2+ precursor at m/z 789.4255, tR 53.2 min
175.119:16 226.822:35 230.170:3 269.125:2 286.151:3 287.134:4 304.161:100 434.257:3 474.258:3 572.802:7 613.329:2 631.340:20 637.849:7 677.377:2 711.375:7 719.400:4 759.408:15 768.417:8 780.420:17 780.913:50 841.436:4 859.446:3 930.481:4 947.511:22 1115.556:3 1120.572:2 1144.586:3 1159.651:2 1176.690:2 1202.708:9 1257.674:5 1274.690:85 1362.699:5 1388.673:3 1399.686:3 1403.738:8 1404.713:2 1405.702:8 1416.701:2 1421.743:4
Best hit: (+304.21)-EERLDVLDER (99%)
Calculated monoisotopic mass: 1576.8381 Da
Precursor error: -1.1 ppm
Bond coverage: 6 of 9
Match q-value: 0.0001
Order not fixed by the main ion series: E2-R3, L4-D5, V6-L7
Fragment matches: 175.119 = y1 | 304.161 = y2 | 631.340 = y5 | 859.446 = y7 | 1144.586 = y9 | 572.802 = y9^2 | 434.257 = b1 | 719.400 = b3 | 947.511 = b5 | 474.258 = b5^2 | 1159.651 = b7 | 1274.690 = b8 | 637.849 = b8^2 | 1403.738 = b9 | 286.151 = y2-H2O | 287.134 = y2-NH3 | 613.329 = y5-H2O | 841.436 = y7-H2O | 930.481 = b5-NH3 | 1257.674 = b8-NH3 | 780.420 = precursor-H2O^2 | 780.913 = precursor-NH3^2

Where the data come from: The sample was digested using trypsin. The peptides were measured on Orbitrap Fusion Lumos.